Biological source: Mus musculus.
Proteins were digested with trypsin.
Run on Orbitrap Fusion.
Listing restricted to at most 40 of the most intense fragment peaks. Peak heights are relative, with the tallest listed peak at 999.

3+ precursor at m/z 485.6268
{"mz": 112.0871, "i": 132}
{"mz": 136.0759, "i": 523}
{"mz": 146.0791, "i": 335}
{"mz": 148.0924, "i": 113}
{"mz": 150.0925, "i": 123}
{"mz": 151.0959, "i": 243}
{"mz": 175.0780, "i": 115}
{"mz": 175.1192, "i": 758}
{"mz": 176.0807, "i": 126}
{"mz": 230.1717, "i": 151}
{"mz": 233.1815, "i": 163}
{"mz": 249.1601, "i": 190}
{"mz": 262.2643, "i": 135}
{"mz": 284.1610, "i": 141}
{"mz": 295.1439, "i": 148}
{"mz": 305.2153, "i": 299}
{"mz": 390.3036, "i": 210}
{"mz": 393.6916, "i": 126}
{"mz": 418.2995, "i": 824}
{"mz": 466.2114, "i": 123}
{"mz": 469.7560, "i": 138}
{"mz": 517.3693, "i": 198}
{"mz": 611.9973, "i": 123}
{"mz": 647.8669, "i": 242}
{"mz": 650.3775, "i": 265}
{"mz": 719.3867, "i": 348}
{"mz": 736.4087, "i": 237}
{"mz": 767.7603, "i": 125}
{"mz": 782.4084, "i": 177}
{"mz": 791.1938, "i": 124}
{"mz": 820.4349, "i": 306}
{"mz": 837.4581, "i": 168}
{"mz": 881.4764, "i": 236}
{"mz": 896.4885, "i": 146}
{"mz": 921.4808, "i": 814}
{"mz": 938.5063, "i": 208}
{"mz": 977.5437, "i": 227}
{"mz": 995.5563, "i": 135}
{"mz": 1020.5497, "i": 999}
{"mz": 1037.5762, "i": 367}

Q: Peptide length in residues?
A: 9 residues long.

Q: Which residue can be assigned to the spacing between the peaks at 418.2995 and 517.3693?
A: The peaks are 99.0698 apart, matching valine (V) with residue mass 99.0684.

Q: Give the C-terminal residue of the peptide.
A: Arginine [R].

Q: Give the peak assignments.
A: 112.0871 (imm(R-NH3)), 136.0759 (imm(Y)), 175.1192 (y1), 305.2153 (tag ion), 390.3036 (a1), 418.2995 (b1), 469.7560 (y7(2+)), 517.3693 (b2), 719.3867 (y5-NH3), 736.4087 (y5), 820.4349 (y6-NH3), 837.4581 (y6), 921.4808 (y7-NH3), 938.5063 (y7), 1020.5497 (y8-NH3), 1037.5762 (y8)

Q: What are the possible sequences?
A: (tmtpro)-IVTTYIRER
Conf.: very strong

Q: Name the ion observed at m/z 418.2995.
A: It is b1 at m/z 418.2995: the first residue (I), charge 1+.

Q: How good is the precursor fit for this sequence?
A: The theoretical value, m/z 485.6265, yields a relative error of +0.6 ppm.

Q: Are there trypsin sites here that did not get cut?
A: 1, C-terminal to R7.

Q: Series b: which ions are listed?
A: b1 and b2.